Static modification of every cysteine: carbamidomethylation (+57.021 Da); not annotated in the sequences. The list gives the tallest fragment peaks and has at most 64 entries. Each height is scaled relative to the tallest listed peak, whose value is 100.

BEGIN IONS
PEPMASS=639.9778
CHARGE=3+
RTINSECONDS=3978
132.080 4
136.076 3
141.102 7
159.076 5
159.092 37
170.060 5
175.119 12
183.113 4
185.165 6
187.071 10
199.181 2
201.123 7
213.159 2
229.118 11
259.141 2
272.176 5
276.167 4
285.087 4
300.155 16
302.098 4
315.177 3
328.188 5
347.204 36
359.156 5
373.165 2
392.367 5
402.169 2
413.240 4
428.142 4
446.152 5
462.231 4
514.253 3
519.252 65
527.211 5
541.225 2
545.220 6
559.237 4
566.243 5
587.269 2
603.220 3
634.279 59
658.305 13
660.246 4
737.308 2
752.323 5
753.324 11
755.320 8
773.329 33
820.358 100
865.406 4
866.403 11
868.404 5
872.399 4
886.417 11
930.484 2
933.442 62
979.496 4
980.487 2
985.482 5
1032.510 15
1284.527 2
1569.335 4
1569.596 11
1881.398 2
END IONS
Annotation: y1 = 175.119 | y2 = 276.167 | y3 = 347.204 | y4 = 462.231 | y5 = 519.252 | y6 = 634.279 | y7 = 820.358 | y8 = 933.442 | y9 = 1032.510 | b2 = 229.118 | b3 = 328.188 | b6 = 587.269 | b7 = 658.305 | b8 = 773.329 | b9 = 886.417 | b10 = 985.482 | y2-17 = 259.141 | y7-17^2+ = 402.169 | b8-18 = 755.320 | b9-18 = 868.404 | a2 = 201.123 | LV-28 internal = 185.165 | LV internal = 213.159 | DAD internal = 302.098 | DVGS internal = 359.156 | imm. W = 159.092
Best candidate: IDVGSDADLVIWDGDATR (99%)
PTMs: none
Molecular formula: C82H128N22O31
Intensity explained: 73%
Backbone bonds with an ion: 14 of 17
Species: Schistosoma mansoni
Precursor neutral mass: 1916.912 Da
Likely also present: DALLLWCQMK/2 at m/z 639.32, with b2 = 187.071 | b3 = 300.155 | b4 = 413.240 | y4 = 566.243 | y5 = 752.323 | y6 = 865.406

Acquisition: The biological material was derived from Schistosoma mansoni. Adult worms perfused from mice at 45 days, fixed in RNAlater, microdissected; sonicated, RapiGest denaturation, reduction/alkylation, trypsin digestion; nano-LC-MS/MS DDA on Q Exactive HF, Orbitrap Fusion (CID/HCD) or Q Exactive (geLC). Sample conditions: material: esophageal fragment; time: adult, 45 days after mouse infection. For digestion, trypsin was used.